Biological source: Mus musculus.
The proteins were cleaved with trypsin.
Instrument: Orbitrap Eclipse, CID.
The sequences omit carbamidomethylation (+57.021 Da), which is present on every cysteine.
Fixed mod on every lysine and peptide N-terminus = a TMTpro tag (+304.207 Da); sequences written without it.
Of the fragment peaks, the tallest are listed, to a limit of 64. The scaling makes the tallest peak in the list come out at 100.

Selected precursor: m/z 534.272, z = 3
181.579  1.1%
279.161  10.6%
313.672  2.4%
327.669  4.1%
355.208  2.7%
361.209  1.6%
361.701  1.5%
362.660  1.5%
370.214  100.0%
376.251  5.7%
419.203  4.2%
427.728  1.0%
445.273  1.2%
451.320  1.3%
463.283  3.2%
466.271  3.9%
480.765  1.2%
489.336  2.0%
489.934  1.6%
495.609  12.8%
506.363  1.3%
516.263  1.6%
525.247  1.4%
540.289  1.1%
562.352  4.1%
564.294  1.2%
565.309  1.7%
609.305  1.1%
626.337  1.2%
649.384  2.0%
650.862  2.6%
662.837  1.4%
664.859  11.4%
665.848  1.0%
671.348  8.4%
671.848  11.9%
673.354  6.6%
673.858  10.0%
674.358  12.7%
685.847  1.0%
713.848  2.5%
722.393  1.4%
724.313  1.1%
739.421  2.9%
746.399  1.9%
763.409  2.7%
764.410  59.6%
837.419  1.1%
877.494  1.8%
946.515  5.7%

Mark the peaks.
279.16 y4 2+, 724.31 y5 +S[+79.9663], 362.66 y5 2+, 419.20 y6 2+ +L, 376.25 b1 +A, 463.28 b2 +S, 562.35 b3 +V, 649.38 b4 +S, 764.41 b5 +D, 877.49 b6 +L, 713.85 b10 2+, 540.29 y4-NH3, 626.34 y5-H3PO4, 313.67 y5-H3PO4 2+, 739.42 y6-H3PO4, 370.21 y6-H3PO4 2+, 427.73 y7-H3PO4 2+, 564.29 y10-H3PO4 2+, 445.27 b2-H2O, 746.40 b5-H2O, 946.52 b7-H3PO4, 664.86 b10-H3PO4 2+

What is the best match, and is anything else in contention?
ASVSDLS[+79.9663]PRER [99%]

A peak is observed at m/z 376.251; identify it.
m/z 376.251 is due to b1, that is, the first residue (A), charge 1+.

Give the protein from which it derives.
Thyroid hormone receptor-associated protein 3 (Thrap3, Q569Z6), residues 237 to 247.

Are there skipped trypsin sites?
The sequence shows 1: after R9.